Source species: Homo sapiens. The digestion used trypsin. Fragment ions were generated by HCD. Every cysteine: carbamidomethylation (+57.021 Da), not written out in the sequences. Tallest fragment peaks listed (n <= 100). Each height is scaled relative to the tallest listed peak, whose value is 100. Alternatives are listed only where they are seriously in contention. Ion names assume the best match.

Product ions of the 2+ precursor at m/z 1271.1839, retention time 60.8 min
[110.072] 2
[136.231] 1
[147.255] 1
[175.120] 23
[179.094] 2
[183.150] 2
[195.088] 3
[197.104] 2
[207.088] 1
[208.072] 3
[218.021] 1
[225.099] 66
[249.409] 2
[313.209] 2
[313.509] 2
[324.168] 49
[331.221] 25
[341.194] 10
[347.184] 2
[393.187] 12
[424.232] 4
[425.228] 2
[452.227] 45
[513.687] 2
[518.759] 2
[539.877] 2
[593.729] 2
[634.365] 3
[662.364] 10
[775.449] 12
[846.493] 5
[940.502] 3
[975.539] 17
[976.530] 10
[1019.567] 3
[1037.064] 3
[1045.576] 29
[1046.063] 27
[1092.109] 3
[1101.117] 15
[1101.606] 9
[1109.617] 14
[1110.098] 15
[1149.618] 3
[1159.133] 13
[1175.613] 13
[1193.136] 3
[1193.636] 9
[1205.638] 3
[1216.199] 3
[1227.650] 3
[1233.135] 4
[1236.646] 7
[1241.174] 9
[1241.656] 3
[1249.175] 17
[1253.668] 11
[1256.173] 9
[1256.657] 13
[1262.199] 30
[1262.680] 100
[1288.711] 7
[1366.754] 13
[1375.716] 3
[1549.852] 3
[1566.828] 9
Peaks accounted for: 175.12: y1, 331.22: y2, 1019.57: y8, 1253.67: y10, 1366.75: y11, 1566.83: y13, 940.50: y16++, 1045.58: y18++, 1109.62: y19++, 1159.13: y20++, 1227.65: y21++, 225.10: b2, 324.17: b3, 452.23: b4, 662.36: b6, 775.45: b7, 846.49: b8, 975.54: b9, 1175.61: b11, 1288.71: b12, 1375.72: b13, 313.21: y2-H2O, 1149.62: y9-NH3, 1236.65: y10-NH3, 1037.06: y18-NH3++, 207.09: b2-H2O, 197.10: a2, 424.23: a4, 634.37: a6, 1262.68: precursor-NH3++, 110.07: Imm-H
Putative IDs:
  SHVQPLLAEAEISFTLMLTERR [near certain]
PTMs: none
Formula: C112H185N31O34S
Calculated mass: 2540.3421 Da
Explained intensity: 68%
Cleavages seen: 14 of 21
Protein: Sphingosine kinase 1 (SPHK1, Q9NYA1)
Taxon: Homo sapiens
Residues whose order the peaks leave open: P5-L6, A10-E11, T15-E20